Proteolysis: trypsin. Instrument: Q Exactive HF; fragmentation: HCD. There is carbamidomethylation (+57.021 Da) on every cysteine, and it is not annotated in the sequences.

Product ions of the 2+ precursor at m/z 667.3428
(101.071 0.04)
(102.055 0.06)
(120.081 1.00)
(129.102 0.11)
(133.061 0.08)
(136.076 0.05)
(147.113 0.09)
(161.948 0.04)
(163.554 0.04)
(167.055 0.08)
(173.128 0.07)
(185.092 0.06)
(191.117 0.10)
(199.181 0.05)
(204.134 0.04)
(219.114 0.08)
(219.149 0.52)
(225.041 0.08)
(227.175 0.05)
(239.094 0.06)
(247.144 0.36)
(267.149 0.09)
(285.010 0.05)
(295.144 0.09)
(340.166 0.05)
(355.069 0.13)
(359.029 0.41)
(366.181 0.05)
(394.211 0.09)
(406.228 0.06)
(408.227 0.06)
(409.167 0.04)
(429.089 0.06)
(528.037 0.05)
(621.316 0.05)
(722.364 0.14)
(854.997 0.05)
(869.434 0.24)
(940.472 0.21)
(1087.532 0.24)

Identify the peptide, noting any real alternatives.
VFFAFTNTTTGK (99%)

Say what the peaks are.
- imm F, 120.081
- y1-H2O, 129.102
- y1, 147.113
- int(FA-CO), 191.117
- y2, 204.134
- int(FA), 219.114
- a2, 219.149
- b2, 247.144
- int(FF-CO), 267.149
- int(FF), 295.144
- int(FFA), 366.181
- b3, 394.211
- y4, 406.228
- y6, 621.316
- y7, 722.364
- y8, 869.434
- y9, 940.472
- y10, 1087.532